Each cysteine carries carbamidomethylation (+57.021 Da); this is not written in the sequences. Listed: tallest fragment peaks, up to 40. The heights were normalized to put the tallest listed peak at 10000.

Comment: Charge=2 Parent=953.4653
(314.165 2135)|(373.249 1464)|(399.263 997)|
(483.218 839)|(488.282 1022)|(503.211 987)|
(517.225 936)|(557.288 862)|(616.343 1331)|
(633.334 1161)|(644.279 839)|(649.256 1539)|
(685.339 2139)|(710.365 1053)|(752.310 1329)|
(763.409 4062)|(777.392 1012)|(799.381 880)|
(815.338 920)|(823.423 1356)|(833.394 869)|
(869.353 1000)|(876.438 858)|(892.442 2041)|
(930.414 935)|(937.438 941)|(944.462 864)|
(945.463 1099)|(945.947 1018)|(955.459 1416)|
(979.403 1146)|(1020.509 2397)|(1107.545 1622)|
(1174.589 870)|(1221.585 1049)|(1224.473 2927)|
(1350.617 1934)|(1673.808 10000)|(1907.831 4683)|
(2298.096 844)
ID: LEALEENSQEFQDVVR, probability 99%
PTMs: none
Chemical formula: C81H128N22O31
Precursor mass error: +2.3 ppm
Matched intensity: 35%
Protein's organism: Mus musculus
Peak labels: b3 314.165; y3 373.249; y4 488.282; y5 616.343; b6 685.339; y6 763.409; b7 799.381; y7 892.442; prec-H2O++ 944.462; y8 1020.509; y9 1107.545; y10 1221.585; y11 1350.617

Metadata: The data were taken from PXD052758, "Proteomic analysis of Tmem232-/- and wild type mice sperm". Sample from Mus musculus. Experimental condition: material: sperm from caudal epididymis; time: 8 weeks old; multiplexed genotypes: Tmem232 knockout and wild type. enzyme=trypsin. The experiment used timsTOF Pro as its mass spectrometer. Note that fragments of known charge are reported as if singly charged.